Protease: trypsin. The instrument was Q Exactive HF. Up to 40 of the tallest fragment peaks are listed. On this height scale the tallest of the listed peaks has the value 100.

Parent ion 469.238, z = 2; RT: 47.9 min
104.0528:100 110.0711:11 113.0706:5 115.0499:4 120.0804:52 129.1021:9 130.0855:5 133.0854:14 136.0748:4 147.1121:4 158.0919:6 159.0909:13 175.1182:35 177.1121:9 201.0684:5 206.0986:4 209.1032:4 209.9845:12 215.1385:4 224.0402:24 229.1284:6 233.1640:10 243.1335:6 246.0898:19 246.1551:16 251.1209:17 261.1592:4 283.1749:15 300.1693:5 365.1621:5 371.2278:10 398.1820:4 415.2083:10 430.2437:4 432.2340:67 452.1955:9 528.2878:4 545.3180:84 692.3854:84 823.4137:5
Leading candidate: GGMFLWAR
Match confidence: confident
Mods: none; Matched intensity: 73%
Fragment matches: 104.0528 = Imm-M; 115.0499 = b2; 120.0804 = Imm-F; 158.0919 = y1-NH3; 159.0909 = Imm-W; 175.1182 = y1; 229.1284 = y2-NH3; 233.1640 = FL-CO internal; 246.0898 = b3; 246.1551 = y2; 261.1592 = FL internal; 300.1693 = LW internal; 415.2083 = y3-NH3; 432.2340 = y3; 528.2878 = y4-NH3; 545.3180 = y4; 692.3854 = y5